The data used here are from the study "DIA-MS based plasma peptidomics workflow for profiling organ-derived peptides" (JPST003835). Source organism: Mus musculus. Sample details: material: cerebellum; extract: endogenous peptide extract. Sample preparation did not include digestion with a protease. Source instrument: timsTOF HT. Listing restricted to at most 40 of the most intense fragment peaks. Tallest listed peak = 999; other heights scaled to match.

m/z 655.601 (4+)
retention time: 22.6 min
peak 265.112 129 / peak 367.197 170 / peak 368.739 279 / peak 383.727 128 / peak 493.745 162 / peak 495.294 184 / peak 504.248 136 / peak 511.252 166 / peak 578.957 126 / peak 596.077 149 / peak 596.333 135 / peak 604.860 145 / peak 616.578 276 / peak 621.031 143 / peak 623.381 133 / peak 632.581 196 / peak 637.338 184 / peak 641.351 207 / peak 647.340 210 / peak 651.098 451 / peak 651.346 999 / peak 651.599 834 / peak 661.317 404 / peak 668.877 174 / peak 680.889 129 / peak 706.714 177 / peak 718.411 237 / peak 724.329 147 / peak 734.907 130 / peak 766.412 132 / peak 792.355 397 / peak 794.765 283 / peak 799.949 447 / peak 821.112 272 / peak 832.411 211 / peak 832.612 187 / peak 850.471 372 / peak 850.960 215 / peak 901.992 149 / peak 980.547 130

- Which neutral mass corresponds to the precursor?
  First m/z − 1.00728, then × 4: 2618.375 Da.

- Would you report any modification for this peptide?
  No, none to report.

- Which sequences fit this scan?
  GTSKESAMKTYVEKVDELKKKYG
How sure: 0.99

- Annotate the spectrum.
  * 367.197 = y(3)
* 368.739 = y(6)++
* 495.294 = y(4)
* 511.252 = b(10)++
* 623.381 = y(5)
* 651.098 = precursor-H2O++++
* 651.346 = precursor-NH3++++
* 651.599 = precursor-NH3++++ isotope
* 661.317 = b(7)
* 668.877 = y(11)++
* 718.411 = y(12)++
* 792.355 = b(8)
* 799.949 = y(13)++
* 821.112 = y(21)+++
* 850.471 = y(14)++
* 980.547 = y(8)

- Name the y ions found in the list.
  y3, y4, y5, y6, y8, y11, y12, y13, y14 and y21.

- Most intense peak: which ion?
  m/z 651.346 corresponds to precursor-NH3++++, i.e. the whole peptide after loss of ammonia.

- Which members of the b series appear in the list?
  b7, b8 and b10.